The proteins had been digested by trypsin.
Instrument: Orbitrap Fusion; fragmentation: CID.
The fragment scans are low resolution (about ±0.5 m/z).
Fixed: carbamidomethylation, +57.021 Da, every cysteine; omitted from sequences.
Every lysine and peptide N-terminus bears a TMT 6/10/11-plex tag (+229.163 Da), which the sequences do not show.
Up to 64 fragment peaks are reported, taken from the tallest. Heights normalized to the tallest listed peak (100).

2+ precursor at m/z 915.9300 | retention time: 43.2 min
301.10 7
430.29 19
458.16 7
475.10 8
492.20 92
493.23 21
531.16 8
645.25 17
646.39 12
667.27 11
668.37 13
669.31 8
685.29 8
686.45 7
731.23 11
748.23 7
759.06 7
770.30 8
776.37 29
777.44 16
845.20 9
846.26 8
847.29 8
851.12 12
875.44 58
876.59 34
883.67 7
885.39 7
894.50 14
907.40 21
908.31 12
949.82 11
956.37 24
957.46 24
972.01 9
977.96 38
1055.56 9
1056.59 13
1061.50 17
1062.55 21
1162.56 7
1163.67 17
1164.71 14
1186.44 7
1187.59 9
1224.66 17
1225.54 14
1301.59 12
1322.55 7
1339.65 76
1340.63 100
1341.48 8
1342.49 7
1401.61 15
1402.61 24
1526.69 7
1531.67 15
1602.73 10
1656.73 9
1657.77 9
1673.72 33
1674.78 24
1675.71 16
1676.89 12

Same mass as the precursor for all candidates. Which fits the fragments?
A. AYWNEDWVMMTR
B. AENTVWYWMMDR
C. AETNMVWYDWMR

Answer: C

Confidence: 99%
Marked peaks: y3 +WMR at 492.20, y5 +YD at 770.30, y6 +W at 956.37, y7 +V at 1055.56, y8 +M at 1186.44, y10 +TN at 1401.61, b1 +A at 301.10, b2 +E at 430.29, b3 +T at 531.16, b4 +N at 645.25, b5 +M at 776.37, b6 +V at 875.44, b7 +W at 1061.50, b8 +Y at 1224.66, b9 +D at 1339.65, b11 +WM at 1656.73, y3-NH3 at 475.10, b9-NH3 at 1322.55, a5 at 748.23, y3 iso1 at 493.23, b5 iso1 at 777.44, b6 iso1 at 876.59, b8 iso1 at 1225.54, b11 iso1 at 1657.77